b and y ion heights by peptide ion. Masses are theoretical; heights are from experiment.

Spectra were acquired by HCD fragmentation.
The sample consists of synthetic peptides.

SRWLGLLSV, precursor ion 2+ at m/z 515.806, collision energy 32
118.086 24 y1
205.118 76 y2
244.140 4 b2
318.202 4 y3
357.208 4 b6^2+
430.220 3 b3
457.266 5 b8^2+
543.304 6 b4
600.325 27 b5
713.409 100 b6
826.493 87 b7
913.525 20 b8

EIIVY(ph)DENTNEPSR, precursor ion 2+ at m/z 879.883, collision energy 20
175.119 4 y1
243.134 25 b2
356.218 38 b3
359.204 73 y3
455.286 21 b4
488.246 8 y4
602.289 6 y5
698.316 15 b5
702.277 59 y11^2+
703.337 6 y6
758.819 100 y12^2+
817.380 17 y7
1056.429 5 b8
1061.449 33 y9
1304.479 76 y10
1400.562 21 b11
1403.547 45 y11
1516.632 6 y12

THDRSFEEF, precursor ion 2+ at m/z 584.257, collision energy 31
166.086 72 y1
239.114 57 b2
255.625 2 b4^2+
295.129 6 y2
299.141 3 b5^2+
354.141 6 b3
372.675 26 b6^2+
437.196 98 b7^2+
501.717 69 b8^2+
510.242 9 b4
533.733 49 y8^2+
597.274 12 b5
744.342 27 b6
814.373 18 y6
873.385 85 b7
929.400 100 y7
1002.428 52 b8
1066.459 5 y8

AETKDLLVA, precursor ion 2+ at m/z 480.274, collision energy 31
189.123 38 y2
201.087 17 b2
302.135 2 b3
329.674 2 b6^2+
386.216 3 b7^2+
430.230 2 b4
545.257 18 b5
658.341 58 b6
759.461 6 y7
771.425 100 b7
870.493 6 b8

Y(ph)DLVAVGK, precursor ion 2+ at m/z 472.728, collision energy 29
147.113 10 y1
204.134 97 y2
303.203 38 y3
359.064 27 b2
374.240 100 y4
472.148 32 b3
473.308 53 y5
571.216 9 b4
586.392 40 y6
642.253 10 b5
701.419 16 y7

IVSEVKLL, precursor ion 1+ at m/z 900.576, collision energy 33
213.160 40 b2
300.192 16 b3
373.281 57 y3
429.234 100 b4
472.349 15 y4
528.303 40 b5
656.398 20 b6
769.482 65 b7

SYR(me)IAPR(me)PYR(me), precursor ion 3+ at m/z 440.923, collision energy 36
189.135 57 y1
225.129 22 y3^2+
251.103 14 b2
351.700 2 b6^2+
352.198 23 y2
358.714 14 y5^2+
394.232 51 y6^2+
421.219 23 b3
436.759 8 b7^2+
449.251 92 y3
450.774 100 y7^2+
534.303 18 b4
566.817 6 b9^2+
605.341 42 b5

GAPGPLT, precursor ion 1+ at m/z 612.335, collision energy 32
226.119 2 b3
233.150 2 y2
283.140 2 b4
330.202 28 y3
380.193 1 b5
387.224 11 y4
484.277 100 y5
493.277 3 b6